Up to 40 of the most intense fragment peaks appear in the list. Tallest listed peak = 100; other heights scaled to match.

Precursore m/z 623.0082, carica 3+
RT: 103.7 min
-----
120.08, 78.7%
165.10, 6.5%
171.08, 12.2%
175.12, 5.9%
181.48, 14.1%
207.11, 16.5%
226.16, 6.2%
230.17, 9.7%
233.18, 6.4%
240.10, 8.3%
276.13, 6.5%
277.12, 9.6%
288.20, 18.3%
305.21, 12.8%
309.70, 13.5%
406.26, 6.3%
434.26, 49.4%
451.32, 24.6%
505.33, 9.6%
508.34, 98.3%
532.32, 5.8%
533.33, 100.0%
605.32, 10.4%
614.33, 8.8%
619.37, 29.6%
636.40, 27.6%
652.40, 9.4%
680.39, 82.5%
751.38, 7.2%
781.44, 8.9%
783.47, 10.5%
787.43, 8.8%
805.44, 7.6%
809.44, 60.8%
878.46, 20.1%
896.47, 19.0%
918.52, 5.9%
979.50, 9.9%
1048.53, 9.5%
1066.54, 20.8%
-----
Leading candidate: (tmtpro)-EVFESTSFQGK(tmtpro) [0.99]
PTMs: a TMTpro tag on the N-terminus and a TMTpro tag on K11
Error: +0.4 ppm
Matched intensity: 80%
Bonds covered: 9 of 10
Neutral mass: 1866.003 Da
Order not shown by the fragments: T6-S7
Peak identities:
m/z 120.08: immonium F
m/z 226.16: y1++
m/z 276.13: int(FQ)
m/z 277.12: int(FE)
m/z 305.21: intact tag
m/z 406.26: a1
m/z 434.26: b1
m/z 451.32: y1
m/z 505.33: a2
m/z 508.34: y2
m/z 533.33: b2
m/z 619.37: y3-NH3
m/z 636.40: y3
m/z 652.40: a3
m/z 680.39: b3
m/z 781.44: a4
m/z 783.47: y4
m/z 809.44: b4
m/z 878.46: b5-H2O
m/z 896.47: b5
m/z 979.50: b6-H2O
m/z 1066.54: b7-H2O

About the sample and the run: The study's record names Homo sapiens and Mus musculus. Sample conditions: run type: fraction series; material: hippocampus; tmt channels: wild type and Crbn knockout mice (4 each); fraction: 7. Digestion was done with trypsin. The instrument in this experiment was Orbitrap Eclipse; ions were fragmented by HCD.